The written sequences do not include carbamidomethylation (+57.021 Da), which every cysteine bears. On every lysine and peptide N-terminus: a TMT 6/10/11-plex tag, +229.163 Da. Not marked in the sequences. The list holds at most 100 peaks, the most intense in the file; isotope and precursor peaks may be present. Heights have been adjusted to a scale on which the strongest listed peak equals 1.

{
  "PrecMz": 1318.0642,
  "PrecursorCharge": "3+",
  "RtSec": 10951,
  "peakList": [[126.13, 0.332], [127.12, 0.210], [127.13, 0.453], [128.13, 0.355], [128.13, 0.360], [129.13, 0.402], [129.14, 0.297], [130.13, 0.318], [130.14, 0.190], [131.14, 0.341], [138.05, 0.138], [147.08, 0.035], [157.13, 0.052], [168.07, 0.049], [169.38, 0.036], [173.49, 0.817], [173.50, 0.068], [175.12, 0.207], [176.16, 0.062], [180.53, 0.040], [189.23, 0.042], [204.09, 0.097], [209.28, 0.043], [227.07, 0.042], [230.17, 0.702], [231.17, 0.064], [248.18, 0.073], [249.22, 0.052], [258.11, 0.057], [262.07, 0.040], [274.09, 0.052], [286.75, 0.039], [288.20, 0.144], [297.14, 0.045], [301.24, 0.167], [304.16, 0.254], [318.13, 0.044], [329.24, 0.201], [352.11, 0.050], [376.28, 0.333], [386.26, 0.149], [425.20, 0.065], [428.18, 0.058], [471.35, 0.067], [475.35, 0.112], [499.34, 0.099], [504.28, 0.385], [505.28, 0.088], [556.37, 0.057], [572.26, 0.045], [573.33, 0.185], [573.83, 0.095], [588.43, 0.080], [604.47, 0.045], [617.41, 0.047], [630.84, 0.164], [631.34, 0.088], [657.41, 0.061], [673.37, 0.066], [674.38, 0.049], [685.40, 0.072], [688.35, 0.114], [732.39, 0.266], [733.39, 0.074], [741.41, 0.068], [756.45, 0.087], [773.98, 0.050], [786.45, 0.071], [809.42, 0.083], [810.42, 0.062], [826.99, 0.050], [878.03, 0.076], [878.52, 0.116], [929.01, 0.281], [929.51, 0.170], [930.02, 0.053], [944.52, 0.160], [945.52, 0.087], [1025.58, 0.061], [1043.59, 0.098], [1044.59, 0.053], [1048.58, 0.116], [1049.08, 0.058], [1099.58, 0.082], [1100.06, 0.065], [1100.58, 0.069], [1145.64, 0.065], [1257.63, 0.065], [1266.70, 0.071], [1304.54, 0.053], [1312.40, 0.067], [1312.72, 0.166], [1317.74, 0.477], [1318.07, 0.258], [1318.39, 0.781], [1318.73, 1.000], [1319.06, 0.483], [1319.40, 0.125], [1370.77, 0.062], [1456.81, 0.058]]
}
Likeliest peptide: VGLGEATSVPGTVKPEDKLEAPELDLDSELR
Assignment confidence: very high, 99%
PTMs: only the fixed ones
Molecular formula: C165[13C]12H294N39[15N]3O58
Calculated monoisotopic mass: 3951.1661 Da
Precursor mass error: +1.2 ppm
Explained intensity: 67%
Backbone bonds with an ion: 15 of 30
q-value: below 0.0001
Stretches of unproven order: T7-S8, P10-K14, P15-D17, K18-E20, A21-D25, L26-D27, S28-E29
Fragment matches: 126.13 reporter; 127.12 reporter; 127.13 reporter; 128.13 reporter; 128.13 reporter; 129.13 reporter; 129.14 reporter; 130.13 reporter; 130.14 reporter; 131.14 reporter; 175.12 y1; 230.17 whole tag; 231.17 whole tag 13C; 258.11 internal-GEA; 288.20 y2; 301.24 a1; 329.24 b1; 386.26 b2; 471.35 a3; 499.34 b3; 504.28 y4; 505.28 y4 13C; 556.37 b4; 657.41 a5; 685.40 b5; 732.39 y6; 733.39 y6 13C; 756.45 b6; 878.03 b14++; 878.52 b14++ 13C; 929.01 y14++; 929.51 y14++ 13C; 930.02 y14++ 13C2; 944.52 b8; 945.52 b8 13C; 1025.58 b9-H2O; 1043.59 b9; 1044.59 b9 13C; 1048.58 b17++; 1049.08 b17++ 13C; 1099.58 y17++; 1257.63 y11; 1312.40 precursor-NH3+++; 1312.72 precursor-NH3+++ 13C; 1318.07 precursor+++; 1318.39 precursor+++ 13C; 1318.73 precursor+++ 13C2; 1319.06 precursor+++ 13C3

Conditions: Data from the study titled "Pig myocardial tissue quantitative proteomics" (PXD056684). Species of origin: Sus scrofa domesticus. The sample: strain: Large White; material: myocardial tissue. The digesting enzyme was trypsin. Data were collected with HCD fragmentation on Orbitrap Fusion.